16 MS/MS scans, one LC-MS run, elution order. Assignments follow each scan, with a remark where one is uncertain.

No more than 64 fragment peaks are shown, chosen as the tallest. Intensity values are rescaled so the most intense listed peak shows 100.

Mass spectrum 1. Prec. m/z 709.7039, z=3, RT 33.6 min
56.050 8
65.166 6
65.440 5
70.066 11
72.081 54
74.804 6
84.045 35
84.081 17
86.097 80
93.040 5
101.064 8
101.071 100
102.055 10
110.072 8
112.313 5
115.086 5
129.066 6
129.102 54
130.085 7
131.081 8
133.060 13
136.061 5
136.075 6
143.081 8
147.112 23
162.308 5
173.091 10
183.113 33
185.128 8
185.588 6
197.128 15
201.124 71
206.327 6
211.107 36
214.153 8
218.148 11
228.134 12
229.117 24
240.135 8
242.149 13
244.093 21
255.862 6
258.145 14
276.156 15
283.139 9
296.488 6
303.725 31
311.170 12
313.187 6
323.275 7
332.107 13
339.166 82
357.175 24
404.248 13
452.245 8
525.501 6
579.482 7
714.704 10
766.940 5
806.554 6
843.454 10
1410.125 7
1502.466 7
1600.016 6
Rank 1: EVQLASEDLNGKPDNIKEK, very likely, 90%
PTMs: none
Elemental formula: C90H151N25O34
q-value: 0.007
Observed mass: 2126.090 Da
Order not shown by the fragments: E1-V2, L4-K12, P13-I16
What each peak is:
  70.066 imm P
  72.081 imm V
  84.045 imm E-H2O
  84.081 imm K-NH3
  86.097 imm L/I
  101.071 imm Q
  102.055 a1
  129.102 y1-H2O
  130.085 y1-NH3
  147.112 y1
  185.128 int LA
  201.124 a2
  211.107 b2-H2O
  214.153 int QL-CO
  228.134 int VQ
  229.117 b2
  242.149 int QL
  258.145 y2-H2O
  276.156 y2
  313.187 int QLA
  332.107 int SED
  339.166 b3-H2O
  357.175 b3
  404.248 y3
  452.245 b4-H2O
  843.454 y7

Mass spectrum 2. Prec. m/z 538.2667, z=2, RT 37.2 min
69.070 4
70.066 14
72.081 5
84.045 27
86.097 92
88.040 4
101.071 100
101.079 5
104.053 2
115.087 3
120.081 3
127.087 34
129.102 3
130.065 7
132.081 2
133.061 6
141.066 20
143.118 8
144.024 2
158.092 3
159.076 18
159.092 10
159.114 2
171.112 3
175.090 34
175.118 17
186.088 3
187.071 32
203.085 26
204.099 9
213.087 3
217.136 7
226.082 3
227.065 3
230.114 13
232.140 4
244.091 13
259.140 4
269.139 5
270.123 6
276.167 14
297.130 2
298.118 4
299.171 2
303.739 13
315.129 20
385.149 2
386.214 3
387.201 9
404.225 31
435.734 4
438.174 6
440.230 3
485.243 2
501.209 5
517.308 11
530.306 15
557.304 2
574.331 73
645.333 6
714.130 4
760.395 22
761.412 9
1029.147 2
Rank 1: no confident match
Observed mass: 1074.519 Da

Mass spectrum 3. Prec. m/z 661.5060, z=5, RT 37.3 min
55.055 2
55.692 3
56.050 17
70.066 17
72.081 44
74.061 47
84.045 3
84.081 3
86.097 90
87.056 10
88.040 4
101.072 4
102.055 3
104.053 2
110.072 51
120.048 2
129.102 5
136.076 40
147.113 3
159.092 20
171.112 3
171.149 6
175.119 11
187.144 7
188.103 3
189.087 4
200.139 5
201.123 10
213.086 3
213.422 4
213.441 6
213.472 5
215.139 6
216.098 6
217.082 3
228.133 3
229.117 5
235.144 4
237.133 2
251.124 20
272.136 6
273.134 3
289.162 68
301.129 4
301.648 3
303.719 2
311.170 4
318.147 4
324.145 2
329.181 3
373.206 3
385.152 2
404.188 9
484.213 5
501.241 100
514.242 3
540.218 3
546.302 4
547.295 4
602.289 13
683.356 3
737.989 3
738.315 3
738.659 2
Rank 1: not identified
Observed mass: 3302.494 Da

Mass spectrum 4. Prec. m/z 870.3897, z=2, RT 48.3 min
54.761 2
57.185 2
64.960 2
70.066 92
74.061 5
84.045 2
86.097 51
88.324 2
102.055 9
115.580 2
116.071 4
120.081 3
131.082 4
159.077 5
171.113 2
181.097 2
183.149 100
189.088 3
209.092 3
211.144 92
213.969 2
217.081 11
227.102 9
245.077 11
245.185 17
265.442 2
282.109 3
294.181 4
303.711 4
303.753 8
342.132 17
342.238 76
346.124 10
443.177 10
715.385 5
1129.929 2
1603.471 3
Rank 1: SAENHDNDGLTDEPII, long shot, 25%
Observed mass: 1738.765 Da
What each peak is:
  70.066 imm P
  74.061 imm T
  84.045 imm E-H2O
  86.097 imm L/I
  102.055 imm E
  131.082 a2
  159.077 b2
  171.113 int GL
  183.149 int PI-CO
  189.088 int TD-CO
  209.092 int EP-H2O
  211.144 int PI
  217.081 int TD
  227.102 int EP
  245.077 int DE
  245.185 y2
  342.132 int DEP
  342.238 y3
  346.124 int TDE
  443.177 int TDEP

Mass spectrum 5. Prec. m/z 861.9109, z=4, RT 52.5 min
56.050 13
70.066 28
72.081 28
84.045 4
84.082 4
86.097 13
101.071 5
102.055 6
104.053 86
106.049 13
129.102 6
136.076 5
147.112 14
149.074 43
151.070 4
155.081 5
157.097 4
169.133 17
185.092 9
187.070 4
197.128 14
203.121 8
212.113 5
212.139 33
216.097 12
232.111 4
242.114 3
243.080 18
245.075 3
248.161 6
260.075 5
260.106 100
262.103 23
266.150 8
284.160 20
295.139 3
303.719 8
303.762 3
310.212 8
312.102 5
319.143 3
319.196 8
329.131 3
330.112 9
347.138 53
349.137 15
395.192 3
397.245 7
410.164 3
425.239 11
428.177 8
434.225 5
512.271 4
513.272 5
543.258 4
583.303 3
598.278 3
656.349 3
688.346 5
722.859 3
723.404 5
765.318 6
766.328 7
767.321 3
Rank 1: none found
Observed mass: 3443.614 Da

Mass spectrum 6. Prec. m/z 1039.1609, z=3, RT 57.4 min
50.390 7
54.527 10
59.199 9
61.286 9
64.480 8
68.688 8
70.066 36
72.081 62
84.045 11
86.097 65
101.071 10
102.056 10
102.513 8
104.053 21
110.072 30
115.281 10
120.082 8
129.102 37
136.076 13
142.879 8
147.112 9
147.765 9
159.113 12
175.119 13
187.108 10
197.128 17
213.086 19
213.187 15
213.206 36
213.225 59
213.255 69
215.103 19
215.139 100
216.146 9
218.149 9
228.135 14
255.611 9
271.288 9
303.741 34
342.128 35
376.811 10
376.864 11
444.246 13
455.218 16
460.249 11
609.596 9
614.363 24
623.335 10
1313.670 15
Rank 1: unidentified
Observed mass: 3114.461 Da

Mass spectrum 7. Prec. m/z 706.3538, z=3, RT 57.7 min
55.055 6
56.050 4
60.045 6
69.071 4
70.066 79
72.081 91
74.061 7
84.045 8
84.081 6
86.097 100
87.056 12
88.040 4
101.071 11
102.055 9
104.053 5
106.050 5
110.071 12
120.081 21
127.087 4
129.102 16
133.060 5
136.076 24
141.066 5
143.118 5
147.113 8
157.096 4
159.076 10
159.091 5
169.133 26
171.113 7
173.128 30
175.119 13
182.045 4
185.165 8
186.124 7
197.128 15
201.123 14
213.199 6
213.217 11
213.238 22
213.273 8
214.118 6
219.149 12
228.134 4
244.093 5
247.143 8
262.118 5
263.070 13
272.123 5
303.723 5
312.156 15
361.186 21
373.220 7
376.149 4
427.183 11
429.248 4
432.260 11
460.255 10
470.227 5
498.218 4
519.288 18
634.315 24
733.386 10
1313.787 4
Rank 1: no confident match
Observed mass: 2116.040 Da

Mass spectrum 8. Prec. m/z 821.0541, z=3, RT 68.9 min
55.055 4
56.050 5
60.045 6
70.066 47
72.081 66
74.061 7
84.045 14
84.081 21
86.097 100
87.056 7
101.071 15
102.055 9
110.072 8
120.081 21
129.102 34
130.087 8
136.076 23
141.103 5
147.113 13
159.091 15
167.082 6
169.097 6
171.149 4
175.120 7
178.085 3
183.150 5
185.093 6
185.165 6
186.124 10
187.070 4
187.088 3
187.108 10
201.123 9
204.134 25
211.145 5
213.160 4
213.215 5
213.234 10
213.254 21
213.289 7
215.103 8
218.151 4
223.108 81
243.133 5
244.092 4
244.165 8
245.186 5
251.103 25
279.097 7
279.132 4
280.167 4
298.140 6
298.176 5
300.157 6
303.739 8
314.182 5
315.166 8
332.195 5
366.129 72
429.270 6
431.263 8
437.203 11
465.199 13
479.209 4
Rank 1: no confident match
Observed mass: 2460.140 Da

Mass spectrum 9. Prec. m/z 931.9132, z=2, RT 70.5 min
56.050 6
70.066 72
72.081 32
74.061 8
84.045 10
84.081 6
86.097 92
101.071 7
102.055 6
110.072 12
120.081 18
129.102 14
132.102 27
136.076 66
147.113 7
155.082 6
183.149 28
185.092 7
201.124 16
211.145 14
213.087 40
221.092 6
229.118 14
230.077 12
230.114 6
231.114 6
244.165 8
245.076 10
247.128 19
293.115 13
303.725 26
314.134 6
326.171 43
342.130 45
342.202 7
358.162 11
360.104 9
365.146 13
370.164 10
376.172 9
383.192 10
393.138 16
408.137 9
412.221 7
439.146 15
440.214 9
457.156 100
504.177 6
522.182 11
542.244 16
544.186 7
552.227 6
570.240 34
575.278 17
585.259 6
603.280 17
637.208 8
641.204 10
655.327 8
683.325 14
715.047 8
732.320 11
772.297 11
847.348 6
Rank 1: SDPDEDLLPIDGGYEDL, very likely, 85%
PTMs: none
Elemental formula: C80H119N17O34
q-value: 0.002
Observed mass: 1861.812 Da
Order not shown by the fragments: S1-E5, D6-L7, L8-Y14
What each peak is:
  70.066 imm P
  84.045 imm E-H2O
  86.097 imm L/I
  102.055 imm E
  132.102 y1
  136.076 imm Y
  229.118 y2-H2O
  230.077 int DGG
  247.128 y2
  326.171 int PID
  342.130 int PDE
  342.202 int DLL
  358.162 y3-H2O
  360.104 int DED
  376.172 y3
  383.192 int PIDG
  393.138 int DGGY
  408.137 int YED
  440.214 int PIDGG
  457.156 int DPDE
  544.186 b5
  570.240 int PDEDL
  641.204 b6-H2O
  683.325 int PDEDLL
  772.297 b7

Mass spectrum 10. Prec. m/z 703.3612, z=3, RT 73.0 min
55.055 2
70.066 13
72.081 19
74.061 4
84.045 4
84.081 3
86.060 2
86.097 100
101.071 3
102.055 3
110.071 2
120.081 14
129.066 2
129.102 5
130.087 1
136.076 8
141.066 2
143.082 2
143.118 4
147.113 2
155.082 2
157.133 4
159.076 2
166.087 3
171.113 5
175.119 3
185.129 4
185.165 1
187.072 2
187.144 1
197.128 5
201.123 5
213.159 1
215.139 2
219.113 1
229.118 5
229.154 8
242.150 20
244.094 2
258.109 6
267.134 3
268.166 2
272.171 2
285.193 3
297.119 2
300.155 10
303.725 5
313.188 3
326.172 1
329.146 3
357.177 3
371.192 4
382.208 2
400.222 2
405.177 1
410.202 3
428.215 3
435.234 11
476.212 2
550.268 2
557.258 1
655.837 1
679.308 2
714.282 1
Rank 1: no confident match
Observed mass: 2107.062 Da

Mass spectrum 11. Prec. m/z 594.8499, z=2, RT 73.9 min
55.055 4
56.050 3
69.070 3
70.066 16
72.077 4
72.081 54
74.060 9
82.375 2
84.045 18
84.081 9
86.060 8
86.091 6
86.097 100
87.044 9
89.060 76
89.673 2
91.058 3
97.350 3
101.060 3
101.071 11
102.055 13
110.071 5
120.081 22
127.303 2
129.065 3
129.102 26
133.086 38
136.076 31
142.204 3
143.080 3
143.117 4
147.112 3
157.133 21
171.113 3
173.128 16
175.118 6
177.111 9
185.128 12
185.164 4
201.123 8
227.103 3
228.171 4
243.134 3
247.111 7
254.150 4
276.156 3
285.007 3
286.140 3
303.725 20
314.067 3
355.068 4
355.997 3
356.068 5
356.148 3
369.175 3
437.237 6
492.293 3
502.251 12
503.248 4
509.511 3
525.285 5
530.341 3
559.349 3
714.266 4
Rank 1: unidentified
Observed mass: 1187.685 Da

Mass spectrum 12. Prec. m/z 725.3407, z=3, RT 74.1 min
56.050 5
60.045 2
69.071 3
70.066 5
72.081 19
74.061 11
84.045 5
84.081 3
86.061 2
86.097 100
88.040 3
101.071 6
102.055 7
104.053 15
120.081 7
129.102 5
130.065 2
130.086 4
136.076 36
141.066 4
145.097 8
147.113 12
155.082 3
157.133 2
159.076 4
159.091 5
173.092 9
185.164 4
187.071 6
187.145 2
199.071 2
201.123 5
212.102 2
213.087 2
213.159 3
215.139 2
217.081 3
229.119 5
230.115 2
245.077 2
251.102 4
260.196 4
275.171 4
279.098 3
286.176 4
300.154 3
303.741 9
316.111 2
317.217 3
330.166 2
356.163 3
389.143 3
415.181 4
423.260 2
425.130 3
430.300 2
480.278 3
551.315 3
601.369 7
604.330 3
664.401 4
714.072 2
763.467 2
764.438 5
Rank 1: no reliable match
Observed mass: 2173.000 Da

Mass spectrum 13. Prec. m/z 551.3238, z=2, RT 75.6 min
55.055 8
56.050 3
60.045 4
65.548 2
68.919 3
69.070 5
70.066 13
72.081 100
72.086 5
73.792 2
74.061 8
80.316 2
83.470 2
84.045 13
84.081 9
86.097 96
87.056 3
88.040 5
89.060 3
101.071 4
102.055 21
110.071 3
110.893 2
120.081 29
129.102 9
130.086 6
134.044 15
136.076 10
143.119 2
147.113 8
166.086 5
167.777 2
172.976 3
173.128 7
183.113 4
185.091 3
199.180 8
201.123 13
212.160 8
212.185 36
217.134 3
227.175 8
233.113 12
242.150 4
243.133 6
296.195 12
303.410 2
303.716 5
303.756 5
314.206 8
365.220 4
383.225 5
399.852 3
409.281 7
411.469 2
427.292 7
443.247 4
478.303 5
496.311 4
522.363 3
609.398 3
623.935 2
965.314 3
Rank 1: ILSILSIEVD, likely, 75%
Observed mass: 1100.633 Da
What each peak is:
  60.045 imm S
  72.081 imm V
  84.045 imm E-H2O
  86.097 imm L/I
  88.040 imm D
  102.055 imm E
  134.044 y1
  173.128 int LS-CO
  183.113 int LS-H2O
  199.180 a2
  201.123 int LS
  227.175 b2
  233.113 y2
  243.133 int IE
  296.195 b3-H2O
  314.206 b3
  409.281 b4-H2O
  427.292 b4
  443.247 int LSIE
  522.363 b5-H2O
  609.398 b6-H2O

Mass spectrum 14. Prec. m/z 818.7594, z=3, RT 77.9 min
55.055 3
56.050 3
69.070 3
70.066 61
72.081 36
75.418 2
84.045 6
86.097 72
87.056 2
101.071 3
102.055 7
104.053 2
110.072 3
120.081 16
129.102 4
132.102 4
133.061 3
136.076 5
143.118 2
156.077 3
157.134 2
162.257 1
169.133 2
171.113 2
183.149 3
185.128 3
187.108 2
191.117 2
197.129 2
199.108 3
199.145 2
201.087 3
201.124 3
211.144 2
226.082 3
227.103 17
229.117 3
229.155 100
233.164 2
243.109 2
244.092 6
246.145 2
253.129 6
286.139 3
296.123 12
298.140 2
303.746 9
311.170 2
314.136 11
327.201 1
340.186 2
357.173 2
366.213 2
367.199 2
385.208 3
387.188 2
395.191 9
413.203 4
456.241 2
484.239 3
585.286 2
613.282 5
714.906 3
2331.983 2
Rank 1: no confident match
Observed mass: 2453.256 Da

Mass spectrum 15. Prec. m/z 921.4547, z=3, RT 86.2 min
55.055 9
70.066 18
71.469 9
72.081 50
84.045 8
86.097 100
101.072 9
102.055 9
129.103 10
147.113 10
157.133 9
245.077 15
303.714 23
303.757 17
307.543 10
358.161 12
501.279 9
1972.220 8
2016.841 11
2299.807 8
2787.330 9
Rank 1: unknown
Observed mass: 2761.342 Da

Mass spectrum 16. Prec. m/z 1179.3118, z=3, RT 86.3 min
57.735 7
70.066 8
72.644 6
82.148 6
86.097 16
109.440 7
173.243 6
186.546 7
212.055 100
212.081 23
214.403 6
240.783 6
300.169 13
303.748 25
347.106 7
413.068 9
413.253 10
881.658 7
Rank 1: none found
Observed mass: 3534.914 Da

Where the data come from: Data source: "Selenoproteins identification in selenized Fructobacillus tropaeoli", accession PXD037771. Taxonomy: Fructobacillus tropaeoli. Sample conditions: strain: CRL 2034; material: cell-free extract; medium: MRSf; time: 24 h growth; extract: size-exclusion chromatography selenium peak fraction, trypsin digest. Protein digestion was performed with trypsin. Spectra were acquired by HCD fragmentation; the instrument was Q Exactive HF.